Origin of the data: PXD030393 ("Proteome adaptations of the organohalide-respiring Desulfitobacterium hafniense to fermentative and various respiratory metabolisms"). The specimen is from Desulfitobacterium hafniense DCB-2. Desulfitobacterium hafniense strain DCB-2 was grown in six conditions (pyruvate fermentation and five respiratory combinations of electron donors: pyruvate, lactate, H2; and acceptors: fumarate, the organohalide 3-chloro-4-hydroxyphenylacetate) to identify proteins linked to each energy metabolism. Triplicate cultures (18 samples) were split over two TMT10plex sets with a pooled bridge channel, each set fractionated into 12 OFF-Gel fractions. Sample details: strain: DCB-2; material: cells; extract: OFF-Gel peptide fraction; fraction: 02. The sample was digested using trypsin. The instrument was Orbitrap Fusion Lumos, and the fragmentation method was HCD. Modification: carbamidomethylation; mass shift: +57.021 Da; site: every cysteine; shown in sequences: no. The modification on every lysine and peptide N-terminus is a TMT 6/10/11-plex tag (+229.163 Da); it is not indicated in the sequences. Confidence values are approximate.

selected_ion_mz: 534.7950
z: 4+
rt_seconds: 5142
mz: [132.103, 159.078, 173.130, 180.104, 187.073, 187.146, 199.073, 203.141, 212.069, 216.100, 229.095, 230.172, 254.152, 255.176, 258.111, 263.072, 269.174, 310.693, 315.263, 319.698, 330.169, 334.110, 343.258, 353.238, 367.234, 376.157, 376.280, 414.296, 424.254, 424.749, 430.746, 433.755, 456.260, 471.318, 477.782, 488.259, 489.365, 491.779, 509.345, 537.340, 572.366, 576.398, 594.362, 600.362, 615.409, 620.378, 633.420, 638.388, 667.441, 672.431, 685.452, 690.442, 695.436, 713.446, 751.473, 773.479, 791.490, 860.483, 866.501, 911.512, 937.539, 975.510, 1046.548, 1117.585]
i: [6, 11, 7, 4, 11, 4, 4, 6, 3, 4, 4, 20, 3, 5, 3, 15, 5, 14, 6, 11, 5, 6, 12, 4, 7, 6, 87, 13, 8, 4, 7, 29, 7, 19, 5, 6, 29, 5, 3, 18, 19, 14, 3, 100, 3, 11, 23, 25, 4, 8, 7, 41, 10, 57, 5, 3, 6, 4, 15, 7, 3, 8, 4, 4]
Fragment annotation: b4 600.362 | y1 376.280 | b5 713.446 | y5 690.442 | y2 489.365 | y4 633.420 | whole tag 230.172 | b3 471.318 | a4 572.366 | int. M[+15.9949]D 263.072 | y3 576.398 | b2 414.296 | b1 343.258 | int. TG 159.078 | int. GE 187.073 | b5-H2O 695.436 | y5-H2O 672.431 | b7 975.510 | b7-CH4SO 911.512 | a5 685.452 | a1 315.263 | y6 791.490 | int. LM[+15.9949]D 376.157 | int. M[+15.9949]DA 334.110 | b8 1046.548 | int. NT 216.100 | int. NN 229.095 | b6 860.483 | b9 1117.585 | y4-H2O 615.409 | int. AGE 258.111 | y6-H2O 773.479
Proposed peptide: IAGELM[+15.9949]DAANNTGGSIK, high, 99%
Mods: oxidation on M6 | Formula: C84[13C]8H156N22[15N]2O31S | Matched intensity: 70% | Cleavages seen: 15 of 16 | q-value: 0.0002 | From protein: Small ribosomal subunit protein uS7 (rpsG, B8G1W2) | Residues: 120-136 | Protein's organism: Desulfitobacterium hafniense | Measured neutral mass: 2135.151 Da | Stretches of unproven order: none